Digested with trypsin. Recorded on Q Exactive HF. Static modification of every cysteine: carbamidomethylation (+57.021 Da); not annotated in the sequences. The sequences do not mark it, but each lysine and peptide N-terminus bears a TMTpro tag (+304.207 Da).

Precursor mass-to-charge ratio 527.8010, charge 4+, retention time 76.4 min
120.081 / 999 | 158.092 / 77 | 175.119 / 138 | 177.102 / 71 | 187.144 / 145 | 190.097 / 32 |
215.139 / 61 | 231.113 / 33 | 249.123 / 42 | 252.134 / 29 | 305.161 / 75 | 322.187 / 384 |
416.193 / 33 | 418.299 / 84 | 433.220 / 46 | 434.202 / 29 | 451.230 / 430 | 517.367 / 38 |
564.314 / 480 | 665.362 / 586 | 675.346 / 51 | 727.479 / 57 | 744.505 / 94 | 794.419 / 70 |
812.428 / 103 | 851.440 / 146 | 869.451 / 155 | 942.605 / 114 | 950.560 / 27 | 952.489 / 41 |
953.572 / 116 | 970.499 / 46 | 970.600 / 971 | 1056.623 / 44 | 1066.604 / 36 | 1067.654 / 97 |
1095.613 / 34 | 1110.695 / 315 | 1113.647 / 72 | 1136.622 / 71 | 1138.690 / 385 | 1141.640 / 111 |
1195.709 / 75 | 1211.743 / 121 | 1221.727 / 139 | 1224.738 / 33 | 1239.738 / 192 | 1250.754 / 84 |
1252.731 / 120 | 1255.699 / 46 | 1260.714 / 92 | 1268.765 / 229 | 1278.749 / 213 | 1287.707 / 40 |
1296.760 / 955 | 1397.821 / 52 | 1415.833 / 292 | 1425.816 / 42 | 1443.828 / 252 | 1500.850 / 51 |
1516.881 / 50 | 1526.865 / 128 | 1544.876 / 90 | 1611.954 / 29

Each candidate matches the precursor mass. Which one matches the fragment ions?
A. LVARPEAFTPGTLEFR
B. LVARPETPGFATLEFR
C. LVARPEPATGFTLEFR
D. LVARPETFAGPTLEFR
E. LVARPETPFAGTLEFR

LVARPEPATGFTLEFR, listed as C. b and y ions matched to peaks: 11 for A, 11 for B, 18 for C, 11 for D and 11 for E.

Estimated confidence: 0.99
Fragment ions: 120.081 imm F, 158.092 y1-17, 175.119 y1, 187.144 int TL-28, 215.139 int TL, 231.113 int FT-18, 249.123 int FT, 305.161 y2-17, 322.187 y2, 418.299 b1, 433.220 y3-18, 434.202 y3-17, 451.230 y3, 517.367 b2, 564.314 y4, 665.362 y5, 727.479 b4-17, 744.505 b4, 794.419 y6-18, 812.428 y6, 851.440 y7-18, 869.451 y7, 942.605 a6, 952.489 y8-18, 953.572 b6-17, 970.499 y8, 970.600 b6, 1067.654 b7, 1110.695 a8, 1138.690 b8, 1211.743 a9, 1221.727 b9-18, 1239.738 b9, 1268.765 a10, 1278.749 b10-18, 1296.760 b10, 1415.833 a11, 1425.816 b11-18, 1443.828 b11, 1516.881 a12, 1526.865 b12-18, 1544.876 b12